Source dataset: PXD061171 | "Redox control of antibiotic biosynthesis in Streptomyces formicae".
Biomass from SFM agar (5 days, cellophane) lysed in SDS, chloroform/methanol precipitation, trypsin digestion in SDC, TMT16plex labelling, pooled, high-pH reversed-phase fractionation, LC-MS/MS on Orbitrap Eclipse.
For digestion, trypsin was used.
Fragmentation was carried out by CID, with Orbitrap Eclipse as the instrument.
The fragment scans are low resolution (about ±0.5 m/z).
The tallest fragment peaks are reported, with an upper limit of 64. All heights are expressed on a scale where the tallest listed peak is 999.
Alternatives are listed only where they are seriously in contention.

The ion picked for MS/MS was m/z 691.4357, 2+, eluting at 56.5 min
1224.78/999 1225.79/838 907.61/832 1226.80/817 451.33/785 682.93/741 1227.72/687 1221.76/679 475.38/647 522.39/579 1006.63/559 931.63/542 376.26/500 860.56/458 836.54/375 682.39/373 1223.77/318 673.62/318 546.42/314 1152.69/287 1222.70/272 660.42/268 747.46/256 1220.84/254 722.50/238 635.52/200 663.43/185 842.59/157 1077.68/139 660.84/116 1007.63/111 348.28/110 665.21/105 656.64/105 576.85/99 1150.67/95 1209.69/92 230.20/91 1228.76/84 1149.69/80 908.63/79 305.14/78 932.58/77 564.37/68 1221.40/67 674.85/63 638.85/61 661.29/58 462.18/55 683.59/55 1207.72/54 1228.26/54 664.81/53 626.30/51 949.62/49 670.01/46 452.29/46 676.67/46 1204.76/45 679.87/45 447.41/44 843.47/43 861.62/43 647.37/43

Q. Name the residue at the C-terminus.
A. Lysine, written K.

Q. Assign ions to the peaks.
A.
y1 +K(+304.21): 451.33
y2 +A: 522.39
y3 +L: 635.52
y4 +S: 722.50
y5 +N: 836.54
y6 +A: 907.61
y7 +V: 1006.63
b1 +(+304.21)-A: 376.26
b2 +V: 475.38
b3 +A: 546.42
b4 +N: 660.42
b5 +S: 747.46
b6 +L: 860.56
b7 +A: 931.63
b6-H2O: 842.59
a1: 348.28
a2: 447.41
p-H2O^2+: 682.93
y1 13C: 452.29
b6 13C: 861.62
y6 13C: 908.63
b7 13C: 932.58
y7 13C: 1007.63

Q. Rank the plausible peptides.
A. {"(+304.21)-AVANSLAK(+304.21)": "firm, 99%"}

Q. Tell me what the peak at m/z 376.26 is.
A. The peak at m/z 376.26 comes from b1, that is, the first residue (A), charge 1+.

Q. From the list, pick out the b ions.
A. b1, b2, b3, b4, b5, b6 and b7.